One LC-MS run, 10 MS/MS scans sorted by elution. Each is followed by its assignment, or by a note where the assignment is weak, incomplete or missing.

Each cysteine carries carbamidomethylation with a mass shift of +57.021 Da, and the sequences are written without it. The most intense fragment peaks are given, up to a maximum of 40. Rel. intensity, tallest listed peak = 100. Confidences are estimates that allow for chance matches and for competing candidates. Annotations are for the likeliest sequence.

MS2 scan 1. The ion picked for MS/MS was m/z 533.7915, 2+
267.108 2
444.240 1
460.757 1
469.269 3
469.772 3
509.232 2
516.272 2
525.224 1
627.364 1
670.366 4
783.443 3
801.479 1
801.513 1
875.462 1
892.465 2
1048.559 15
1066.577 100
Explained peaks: 267.11 b2, 460.76 y7-NH3^2, 469.27 y7^2, 469.77 y7^2 13C, 509.23 b4, 670.37 y5-NH3, 783.44 y6-NH3, 892.47 b7, 1066.58 p
Plausible peptides:
#1 EHLEQVRR: 0.90
Modified residues: none; Explained intensity: 83%; Cleavages seen: 4 of 7; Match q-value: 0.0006

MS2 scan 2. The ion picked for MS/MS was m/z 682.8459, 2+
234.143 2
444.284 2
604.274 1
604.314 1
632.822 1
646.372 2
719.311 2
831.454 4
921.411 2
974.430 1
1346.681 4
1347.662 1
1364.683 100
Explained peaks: 234.14 y2, 444.28 y4, 646.37 y6, 719.31 b7, 831.45 y8, 921.41 b9, 1364.68 p
Plausible peptides:
#1 TGSCKGQTTPISK: 0.90
Modified residues: only the fixed ones; Explained intensity: 92%; Cleavages seen: 4 of 12; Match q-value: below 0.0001

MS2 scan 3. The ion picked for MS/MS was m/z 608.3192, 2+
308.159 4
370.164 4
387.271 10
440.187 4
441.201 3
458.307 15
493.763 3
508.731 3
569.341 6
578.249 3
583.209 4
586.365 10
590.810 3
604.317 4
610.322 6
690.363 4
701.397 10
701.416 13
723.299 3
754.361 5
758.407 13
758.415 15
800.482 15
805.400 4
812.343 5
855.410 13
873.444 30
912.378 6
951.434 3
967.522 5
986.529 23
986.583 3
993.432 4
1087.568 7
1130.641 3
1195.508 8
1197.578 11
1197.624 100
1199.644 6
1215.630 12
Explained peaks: 387.27 y3, 441.20 b4-NH3, 458.31 y4, 493.76 y9^2, 569.34 y5-NH3, 586.37 y5, 701.40 y6, 758.42 y7, 812.34 b8-NH3, 873.44 y8, 986.53 y9, 1087.57 y10, 1215.63 p
Plausible peptides:
#1 QTIDGDQAVLR: 0.99
Modified residues: none; Explained intensity: 37%; Cleavages seen: 8 of 10; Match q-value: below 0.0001

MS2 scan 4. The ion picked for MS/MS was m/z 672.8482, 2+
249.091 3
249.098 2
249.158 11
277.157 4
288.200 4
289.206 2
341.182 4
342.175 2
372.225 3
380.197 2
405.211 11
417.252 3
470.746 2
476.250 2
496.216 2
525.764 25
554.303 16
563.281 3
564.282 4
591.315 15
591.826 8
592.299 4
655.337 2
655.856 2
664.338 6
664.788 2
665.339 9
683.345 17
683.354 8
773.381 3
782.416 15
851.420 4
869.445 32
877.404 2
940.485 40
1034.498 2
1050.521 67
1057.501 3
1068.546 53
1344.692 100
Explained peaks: 249.16 a2, 277.16 b2, 288.20 y2, 342.18 y5^2, 405.21 b3, 417.25 y3, 470.75 y8^2, 476.25 b4, 525.76 y9-H2O^2, 554.30 y4, 563.28 b5, 591.32 y10^2, 664.34 p-NH3^2, 665.34 y5-H2O, 683.35 y5, 773.38 b7-H2O, 782.42 y6, 869.45 y7, 940.49 y8, 1050.52 y9-H2O, 1057.50 b9, 1068.55 y9, 1344.69 p
Plausible peptides:
#1 YLQASVEHELR: 0.99
Modified residues: none; Explained intensity: 88%; Cleavages seen: 9 of 10; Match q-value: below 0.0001

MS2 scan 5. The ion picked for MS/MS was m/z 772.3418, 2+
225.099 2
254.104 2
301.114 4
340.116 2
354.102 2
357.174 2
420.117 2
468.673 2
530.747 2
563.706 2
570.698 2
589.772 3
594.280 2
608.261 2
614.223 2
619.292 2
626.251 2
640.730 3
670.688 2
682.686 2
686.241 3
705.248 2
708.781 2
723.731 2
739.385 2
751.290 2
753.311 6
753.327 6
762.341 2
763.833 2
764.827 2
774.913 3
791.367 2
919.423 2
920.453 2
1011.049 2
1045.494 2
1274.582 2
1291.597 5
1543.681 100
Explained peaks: 225.10 a2, 594.28 y10-NH3^2, 753.31 b7, 763.83 p-NH3^2, 791.37 y6, 919.42 y7, 1274.58 y11-NH3, 1291.60 y11, 1543.68 p
Plausible peptides:
#1 DHSDGLQQMVEER: 0.90
Modified residues: none; Explained intensity: 63%; Cleavages seen: 3 of 12; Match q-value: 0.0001

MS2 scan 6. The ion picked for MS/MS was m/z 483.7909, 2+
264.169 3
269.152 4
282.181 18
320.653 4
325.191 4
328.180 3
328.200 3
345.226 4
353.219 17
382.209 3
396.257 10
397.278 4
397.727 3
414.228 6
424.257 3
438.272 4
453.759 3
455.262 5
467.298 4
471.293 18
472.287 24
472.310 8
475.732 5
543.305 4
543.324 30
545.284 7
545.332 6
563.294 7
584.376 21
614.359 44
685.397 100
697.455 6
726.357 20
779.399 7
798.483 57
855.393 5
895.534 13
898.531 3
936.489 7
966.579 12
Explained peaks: 264.17 b3-H2O, 282.18 b3, 353.22 b4, 424.26 b5, 455.26 y4-NH3, 472.29 y4, 543.32 y5, 614.36 y6, 685.40 y7, 798.48 y8, 895.53 y9
Plausible peptides:
#1 APLAAAPSLR: 0.99
Modified residues: none; Explained intensity: 62%; Cleavages seen: 6 of 9; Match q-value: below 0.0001

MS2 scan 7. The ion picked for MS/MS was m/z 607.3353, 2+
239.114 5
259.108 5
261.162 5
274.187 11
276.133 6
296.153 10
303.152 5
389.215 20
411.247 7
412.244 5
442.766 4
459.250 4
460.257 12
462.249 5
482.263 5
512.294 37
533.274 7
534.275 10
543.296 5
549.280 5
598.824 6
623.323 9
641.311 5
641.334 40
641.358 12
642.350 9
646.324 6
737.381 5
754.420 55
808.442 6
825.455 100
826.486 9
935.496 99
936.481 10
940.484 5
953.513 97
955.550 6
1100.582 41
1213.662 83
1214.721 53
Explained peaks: 239.11 int(TH), 261.16 b2, 274.19 y2, 276.13 int(FQ), 389.22 b3, 411.25 y3, 460.26 b4, 512.29 y4, 598.82 p-NH3^2, 623.32 y5-H2O, 641.33 y5, 737.38 y6-NH3, 754.42 y6, 808.44 y7-NH3, 825.46 y7, 935.50 y8-H2O, 936.48 y8-NH3, 940.48 b8, 953.51 y8, 1100.58 y9, 1213.66 p
Plausible peptides:
#1 LFQAIETHVR: 0.99
Modified residues: none; Explained intensity: 80%; Cleavages seen: 8 of 9; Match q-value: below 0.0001

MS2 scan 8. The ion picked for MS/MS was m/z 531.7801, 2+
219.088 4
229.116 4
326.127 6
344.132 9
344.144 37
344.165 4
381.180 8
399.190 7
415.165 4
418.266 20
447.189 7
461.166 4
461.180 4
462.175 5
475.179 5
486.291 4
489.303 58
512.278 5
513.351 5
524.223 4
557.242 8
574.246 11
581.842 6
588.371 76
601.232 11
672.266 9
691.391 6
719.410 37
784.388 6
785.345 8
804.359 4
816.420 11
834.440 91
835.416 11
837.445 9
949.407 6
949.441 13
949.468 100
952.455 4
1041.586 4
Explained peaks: 229.12 b2, 344.14 b3, 719.41 y6, 816.42 y7-H2O, 834.44 y7
Plausible peptides:
#1 DLDPYKGVR: 0.55

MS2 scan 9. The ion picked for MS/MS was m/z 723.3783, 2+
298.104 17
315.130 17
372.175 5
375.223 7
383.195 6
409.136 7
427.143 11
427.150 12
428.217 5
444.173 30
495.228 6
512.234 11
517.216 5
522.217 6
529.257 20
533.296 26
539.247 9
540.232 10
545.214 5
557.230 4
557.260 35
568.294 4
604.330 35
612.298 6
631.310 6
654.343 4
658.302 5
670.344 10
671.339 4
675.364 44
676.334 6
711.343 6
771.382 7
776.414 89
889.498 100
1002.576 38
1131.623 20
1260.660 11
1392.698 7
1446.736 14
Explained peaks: 298.10 b3-NH3, 315.13 b3, 372.18 int(EEI), 375.22 y3, 427.14 b4-NH3, 444.17 b4, 533.30 y5, 539.25 b5-H2O, 540.23 b5-NH3, 557.26 b5, 604.33 y6, 670.34 b6, 675.36 y7, 771.38 b7, 776.41 y8, 889.50 y9, 1002.58 y10, 1131.62 y11, 1260.66 y12
Plausible peptides:
#1 GQEEIITAASADLK: 0.99
Modified residues: none; Explained intensity: 78%; Cleavages seen: 9 of 13; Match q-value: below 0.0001

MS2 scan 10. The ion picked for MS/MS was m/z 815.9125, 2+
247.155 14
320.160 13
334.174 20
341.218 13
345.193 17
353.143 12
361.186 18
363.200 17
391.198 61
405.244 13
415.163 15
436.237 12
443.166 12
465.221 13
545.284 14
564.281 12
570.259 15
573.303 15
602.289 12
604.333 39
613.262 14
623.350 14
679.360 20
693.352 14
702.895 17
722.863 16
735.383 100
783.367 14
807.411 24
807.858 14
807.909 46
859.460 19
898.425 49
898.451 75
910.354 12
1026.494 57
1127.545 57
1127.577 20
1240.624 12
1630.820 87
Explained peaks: 320.16 int(VGY), 361.19 y3, 391.20 b4, 564.28 y10^2, 693.35 y12-H2O^2, 735.38 y7, 807.41 p-NH3^2, 807.91 p-NH3^2 13C, 898.45 y8, 1026.49 y9, 1127.55 y10, 1240.62 y11, 1630.82 p
Plausible peptides:
#1 AVGYLTQYGGFIDAR: 0.90
Modified residues: none; Explained intensity: 56%; Cleavages seen: 6 of 14; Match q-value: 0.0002

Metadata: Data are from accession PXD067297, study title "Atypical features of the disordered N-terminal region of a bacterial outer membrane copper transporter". This sample is of Caulobacter vibrioides NA1000 origin. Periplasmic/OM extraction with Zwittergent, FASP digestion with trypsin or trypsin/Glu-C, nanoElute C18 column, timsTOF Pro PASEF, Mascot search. Digestion enzyme: trypsin. The mass spectrometer was timsTOF Pro.